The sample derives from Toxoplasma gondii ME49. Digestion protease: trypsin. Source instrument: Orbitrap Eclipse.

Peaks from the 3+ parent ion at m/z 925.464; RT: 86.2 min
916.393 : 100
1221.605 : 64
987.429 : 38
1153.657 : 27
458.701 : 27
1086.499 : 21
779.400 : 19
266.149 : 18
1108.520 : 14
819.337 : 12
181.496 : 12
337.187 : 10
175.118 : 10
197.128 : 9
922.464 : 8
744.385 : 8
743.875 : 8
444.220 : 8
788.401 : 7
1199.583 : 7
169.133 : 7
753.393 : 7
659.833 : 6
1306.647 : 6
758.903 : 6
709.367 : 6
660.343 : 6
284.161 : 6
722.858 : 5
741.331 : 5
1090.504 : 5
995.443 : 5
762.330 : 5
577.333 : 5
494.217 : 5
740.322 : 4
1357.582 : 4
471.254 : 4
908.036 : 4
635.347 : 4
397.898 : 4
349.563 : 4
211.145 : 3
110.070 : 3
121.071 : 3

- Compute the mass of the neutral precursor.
  2773.370 Da, the result of (m/z minus 1.00728) times 3.

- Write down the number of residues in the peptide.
  28 amino acid residues.

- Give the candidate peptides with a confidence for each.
  ALDSSEHPASLLPVSALVAPGGTC(cam)PGDR - almost certain, 99%

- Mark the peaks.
  y1+ 175.118 | y4+ 444.220 | y8+ 819.337 | y9+ 916.393 | y9++ 458.701 | y10+ 987.429 | y10++ 494.217 | y11+ 1086.499 | y12+ 1199.583 | b7+ 740.322 | b10+ 995.443 | b11+ 1108.520 | b12+ 1221.605 | b13++ 659.833 | b14++ 709.367 | b16++ 788.401 | b11-H2O+ 1090.504 | b15-H2O++ 743.875 | b16-H2O++ 779.400 | internal-PV-CO 169.133 | internal-PV 197.128 | internal-LP 211.145 | internal-PVS-H2O 266.149 | internal-PVS 284.161 | immonium H 110.070

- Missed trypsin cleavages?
  No.

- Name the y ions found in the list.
  y1, y4, y8, y9, y10, y11 and y12.

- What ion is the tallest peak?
  m/z 916.393 corresponds to y9+, i.e. the last 9 residues (PGGTCPGDR), charge 1+.